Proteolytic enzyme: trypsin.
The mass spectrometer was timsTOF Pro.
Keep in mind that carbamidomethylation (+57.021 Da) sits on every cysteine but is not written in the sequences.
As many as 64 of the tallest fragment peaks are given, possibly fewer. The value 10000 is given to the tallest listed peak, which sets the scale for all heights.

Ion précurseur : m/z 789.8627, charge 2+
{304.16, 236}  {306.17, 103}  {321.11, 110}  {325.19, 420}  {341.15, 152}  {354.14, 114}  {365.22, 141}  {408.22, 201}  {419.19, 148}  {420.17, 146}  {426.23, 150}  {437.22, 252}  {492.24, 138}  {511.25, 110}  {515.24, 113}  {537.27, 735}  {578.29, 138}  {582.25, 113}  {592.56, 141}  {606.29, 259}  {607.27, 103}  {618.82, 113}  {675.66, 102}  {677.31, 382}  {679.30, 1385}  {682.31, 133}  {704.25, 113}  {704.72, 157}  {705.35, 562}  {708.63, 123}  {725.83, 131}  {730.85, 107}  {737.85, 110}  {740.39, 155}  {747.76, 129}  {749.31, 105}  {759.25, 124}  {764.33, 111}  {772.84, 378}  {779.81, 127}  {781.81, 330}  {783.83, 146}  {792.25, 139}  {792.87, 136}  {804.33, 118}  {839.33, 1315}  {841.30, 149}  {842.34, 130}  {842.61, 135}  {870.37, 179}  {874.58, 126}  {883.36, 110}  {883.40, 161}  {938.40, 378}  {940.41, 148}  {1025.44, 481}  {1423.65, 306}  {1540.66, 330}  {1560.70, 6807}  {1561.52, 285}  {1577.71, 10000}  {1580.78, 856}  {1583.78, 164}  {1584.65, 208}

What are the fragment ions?
m/z 304.16: y2 +ER
m/z 419.19: y3 +D
m/z 582.25: y4 +Y
m/z 679.30: y5 +P
m/z 839.33: y6 +C
m/z 420.17: y6++
m/z 938.40: y7 +V
m/z 1025.44: y8 +S
m/z 677.31: y11++ +VQT
m/z 725.83: y12++ +P
m/z 325.19: b3 +QPV
m/z 740.39: b7
m/z 537.27: b5-NH3
m/z 883.40: b8-NH3

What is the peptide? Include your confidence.
1. QPVQTSVCPYDER, probability 98%

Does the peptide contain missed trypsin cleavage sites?
None were missed.

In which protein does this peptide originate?
Transcription-repair-coupling factor (mfd, A0A6N2TLU5), residues 725 to 737.